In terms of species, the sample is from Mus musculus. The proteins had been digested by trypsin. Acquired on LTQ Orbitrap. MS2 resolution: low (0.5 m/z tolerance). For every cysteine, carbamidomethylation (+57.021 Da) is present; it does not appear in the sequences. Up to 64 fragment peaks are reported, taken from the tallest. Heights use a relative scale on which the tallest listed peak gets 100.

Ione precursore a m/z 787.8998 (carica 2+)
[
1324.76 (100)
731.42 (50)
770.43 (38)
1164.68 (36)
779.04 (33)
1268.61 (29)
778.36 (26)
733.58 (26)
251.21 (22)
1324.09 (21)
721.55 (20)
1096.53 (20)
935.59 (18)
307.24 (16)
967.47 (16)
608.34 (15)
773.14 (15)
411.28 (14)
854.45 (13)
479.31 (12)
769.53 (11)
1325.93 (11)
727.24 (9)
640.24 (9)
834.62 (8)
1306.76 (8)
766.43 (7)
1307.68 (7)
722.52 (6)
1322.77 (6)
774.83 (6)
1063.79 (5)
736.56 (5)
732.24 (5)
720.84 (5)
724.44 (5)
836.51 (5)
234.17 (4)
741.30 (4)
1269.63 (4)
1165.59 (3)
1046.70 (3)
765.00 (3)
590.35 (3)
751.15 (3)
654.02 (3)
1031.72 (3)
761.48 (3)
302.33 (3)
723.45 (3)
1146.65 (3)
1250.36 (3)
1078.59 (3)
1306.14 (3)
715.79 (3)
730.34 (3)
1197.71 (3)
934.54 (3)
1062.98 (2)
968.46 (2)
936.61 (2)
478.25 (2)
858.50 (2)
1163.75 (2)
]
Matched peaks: 307.24 y3, 479.31 y5, 608.34 y6, 721.55 y7, 834.62 y8, 935.59 y9, 1164.68 y11, 1324.76 y12, 731.42 y13++, 251.21 b2, 411.28 b3, 640.24 b5, 741.30 b6, 854.45 b7, 967.47 b8, 1096.53 b9, 1268.61 b11, 590.35 y6-H2O, 1146.65 y11-H2O, 1306.76 y12-H2O, 234.17 b2-NH3, 724.44 b6-NH3, 836.51 b7-H2O, 1078.59 b9-H2O, 779.04 prec-H2O++, 722.52 y7 isotope, 936.61 y9 isotope, 968.46 b8 isotope, 1165.59 y11 isotope, 1269.63 b11 isotope, 1325.93 y12 isotope
Rank 1: IHCTQTLLEGDGPK[Label:13C(6)]
Est. probability: 99%
Not ruled out: none found
Precursor error: -1.0 ppm | Share of listed intensity explained: 67% | Species: Mus musculus | Measured neutral mass: 1573.785 Da